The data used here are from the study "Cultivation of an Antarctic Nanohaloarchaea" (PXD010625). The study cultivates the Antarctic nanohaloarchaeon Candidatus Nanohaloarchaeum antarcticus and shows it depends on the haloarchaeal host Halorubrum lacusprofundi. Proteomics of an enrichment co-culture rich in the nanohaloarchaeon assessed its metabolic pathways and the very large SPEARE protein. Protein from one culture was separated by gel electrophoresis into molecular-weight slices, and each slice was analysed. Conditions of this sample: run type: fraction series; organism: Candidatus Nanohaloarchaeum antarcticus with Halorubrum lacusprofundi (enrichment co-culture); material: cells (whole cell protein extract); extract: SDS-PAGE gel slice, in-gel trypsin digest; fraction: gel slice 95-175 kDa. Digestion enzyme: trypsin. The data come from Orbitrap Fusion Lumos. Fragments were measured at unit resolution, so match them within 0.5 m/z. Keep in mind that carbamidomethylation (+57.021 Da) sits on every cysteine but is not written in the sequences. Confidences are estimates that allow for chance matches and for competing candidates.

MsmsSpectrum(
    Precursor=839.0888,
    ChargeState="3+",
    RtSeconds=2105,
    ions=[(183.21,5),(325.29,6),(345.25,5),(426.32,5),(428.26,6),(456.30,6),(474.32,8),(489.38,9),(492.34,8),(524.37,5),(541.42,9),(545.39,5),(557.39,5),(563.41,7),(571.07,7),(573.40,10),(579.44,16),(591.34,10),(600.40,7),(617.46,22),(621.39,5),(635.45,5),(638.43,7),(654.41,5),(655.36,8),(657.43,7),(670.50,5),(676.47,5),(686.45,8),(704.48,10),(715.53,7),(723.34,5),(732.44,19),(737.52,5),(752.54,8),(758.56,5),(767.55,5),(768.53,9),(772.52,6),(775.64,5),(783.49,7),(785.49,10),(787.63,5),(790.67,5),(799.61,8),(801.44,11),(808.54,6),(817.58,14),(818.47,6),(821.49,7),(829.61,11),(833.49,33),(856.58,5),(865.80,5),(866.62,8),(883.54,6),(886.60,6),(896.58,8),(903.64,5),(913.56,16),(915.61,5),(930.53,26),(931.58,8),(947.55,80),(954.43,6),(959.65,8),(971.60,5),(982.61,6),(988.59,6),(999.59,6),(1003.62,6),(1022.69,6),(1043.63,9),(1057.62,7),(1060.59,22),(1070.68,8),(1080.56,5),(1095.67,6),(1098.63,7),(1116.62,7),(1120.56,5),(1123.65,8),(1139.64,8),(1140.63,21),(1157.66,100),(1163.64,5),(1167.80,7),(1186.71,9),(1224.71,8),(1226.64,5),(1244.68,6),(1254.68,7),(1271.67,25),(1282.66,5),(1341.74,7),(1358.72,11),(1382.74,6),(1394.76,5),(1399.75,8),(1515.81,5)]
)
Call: FGGTEVLNLGQQNPLNTDQTVNR
ID confidence: very high
Lower-ranked matches: none close
Modifications: none
Calculated monoisotopic mass: 2514.2463 Da
Intensity explained: 55%
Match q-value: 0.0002
Order taken from the database: F1-E5, N8-G10, T20-R23
Ion assignments:
  345.25 b4-18
  489.38 y4
  492.34 b5
  573.40 b6-18
  579.44 y10(2+)
  591.34 b6
  600.40 y5-17
  617.46 y5
  686.45 b7-18
  704.48 b7
  732.44 y6
  801.44 b8-17
  833.49 y7
  913.56 b9-18
  930.53 y8-17
  947.55 y8
  971.60 b10-17
  988.59 b10
  1043.63 y9-17
  1060.59 y9
  1098.63 b11-18
  1116.62 b11
  1139.64 y10-18
  1140.63 y10-17
  1157.66 y10
  1244.68 b12
  1271.67 y11
  1341.74 b13-17
  1358.72 b13
  1382.74 y12-17
  1399.75 y12